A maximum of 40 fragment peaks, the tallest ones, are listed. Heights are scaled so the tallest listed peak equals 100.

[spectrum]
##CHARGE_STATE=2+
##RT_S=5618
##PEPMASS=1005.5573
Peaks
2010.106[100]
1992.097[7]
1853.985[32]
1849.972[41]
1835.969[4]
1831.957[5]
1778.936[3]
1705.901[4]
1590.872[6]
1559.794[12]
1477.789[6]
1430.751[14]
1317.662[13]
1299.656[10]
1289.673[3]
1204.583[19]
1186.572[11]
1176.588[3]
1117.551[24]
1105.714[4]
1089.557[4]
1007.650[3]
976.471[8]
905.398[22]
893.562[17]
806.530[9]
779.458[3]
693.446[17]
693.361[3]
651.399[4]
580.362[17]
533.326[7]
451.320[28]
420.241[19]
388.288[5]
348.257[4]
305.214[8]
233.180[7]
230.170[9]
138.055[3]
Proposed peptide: [+304.2071]-DIC[+57.0215]N[-17.0265]DVLSLLEK[+304.2071] (moderate)
Measured neutral mass: 2009.100 Da
Explained peaks: 305.21 (whole tag), 420.24 (b1+), 451.32 (y1+), 533.33 (b2+), 580.36 (y2+), 693.36 (b3+), 693.45 (y3+), 806.53 (y4+), 893.56 (y5+), 905.40 (b5+), 1089.56 (a7+), 1105.71 (y7+), 1117.55 (b7+), 1176.59 (a8+), 1186.57 (b8-H2O+), 1204.58 (b8+), 1289.67 (a9+), 1299.66 (b9-H2O+), 1317.66 (b9+), 1430.75 (b10+), 1477.79 (y10+), 1559.79 (b11+), 1590.87 (y11+), 2010.11 (prec+)

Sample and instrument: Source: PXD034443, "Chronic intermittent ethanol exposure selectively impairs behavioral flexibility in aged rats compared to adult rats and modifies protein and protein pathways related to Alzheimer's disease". The specimen is from Rattus norvegicus. The sample: material: hippocampus; time: aged (70 weeks old at start); tmt mix: ethanol gavage and water gavage rats; fraction: 17. The digest was prepared with trypsin. The spectra were recorded on Q Exactive HF.